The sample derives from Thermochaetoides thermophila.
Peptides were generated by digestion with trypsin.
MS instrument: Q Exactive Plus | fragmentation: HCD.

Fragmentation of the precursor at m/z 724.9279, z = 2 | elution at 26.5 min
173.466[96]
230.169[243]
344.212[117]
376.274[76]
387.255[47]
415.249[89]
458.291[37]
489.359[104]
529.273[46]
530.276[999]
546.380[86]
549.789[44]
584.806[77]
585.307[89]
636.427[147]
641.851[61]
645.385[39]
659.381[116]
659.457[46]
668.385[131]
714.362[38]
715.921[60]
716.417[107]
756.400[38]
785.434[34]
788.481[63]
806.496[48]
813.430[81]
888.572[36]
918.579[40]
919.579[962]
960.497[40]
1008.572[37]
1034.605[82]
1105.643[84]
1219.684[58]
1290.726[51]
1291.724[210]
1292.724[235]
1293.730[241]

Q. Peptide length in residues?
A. Number of residues: 9.

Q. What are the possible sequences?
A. [TMT6plex]-NADPSVFK[TMT6plex]L (99%)

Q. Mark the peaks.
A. [(230.169, "intact tag"), (344.212, "b1"), (387.255, "a2"), (415.249, "b2"), (489.359, "y2"), (530.276, "b3"), (636.427, "y3"), (659.381, "b8++"), (714.362, "b5"), (715.921, "parent-H2O++"), (716.417, "parent-NH3++"), (785.434, "a6"), (788.481, "internal PSVFK[TMT6plex]"), (813.430, "b6"), (919.579, "y6"), (960.497, "b7"), (1034.605, "y7"), (1105.643, "y8")]

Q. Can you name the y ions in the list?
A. y2, y3, y6, y7 and y8.